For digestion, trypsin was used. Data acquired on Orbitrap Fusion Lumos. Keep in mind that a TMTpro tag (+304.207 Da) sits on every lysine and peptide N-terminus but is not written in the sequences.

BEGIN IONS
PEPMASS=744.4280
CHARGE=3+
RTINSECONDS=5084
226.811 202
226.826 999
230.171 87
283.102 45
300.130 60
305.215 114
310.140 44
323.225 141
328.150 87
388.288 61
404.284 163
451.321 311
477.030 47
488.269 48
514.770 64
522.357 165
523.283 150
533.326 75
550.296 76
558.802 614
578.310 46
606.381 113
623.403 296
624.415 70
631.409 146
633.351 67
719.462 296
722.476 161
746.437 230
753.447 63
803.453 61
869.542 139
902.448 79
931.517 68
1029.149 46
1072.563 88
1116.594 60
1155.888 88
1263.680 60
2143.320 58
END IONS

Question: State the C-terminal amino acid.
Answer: Residue: lysine (K).

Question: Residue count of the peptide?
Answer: Its length is 16 residues.

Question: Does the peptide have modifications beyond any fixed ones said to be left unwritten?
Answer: Yes. Reportable: deamidation on N3.

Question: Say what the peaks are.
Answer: int(GQN) at 300.130, tag ion at 305.215, b1 at 404.284, y1 at 451.321, y2 at 522.357, y3-NH3 at 606.381, y3 at 623.403, b4 at 633.351, y4 at 722.476, b5 at 746.437, b6 at 803.453, y5 at 869.542, b7 at 931.517, b9 at 1116.594, b10 at 1263.680

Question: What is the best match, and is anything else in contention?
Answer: VGN[Deamidated]GIGQNAFVFVTAK - 0.95

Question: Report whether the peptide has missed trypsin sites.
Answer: Zero.

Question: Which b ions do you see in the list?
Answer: b1, b4, b5, b6, b7, b9 and b10.

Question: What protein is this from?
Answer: Molybdopterin oxidoreductase, iron-sulfur binding subunit (hmoA, Q6MML9), residues 698 to 713.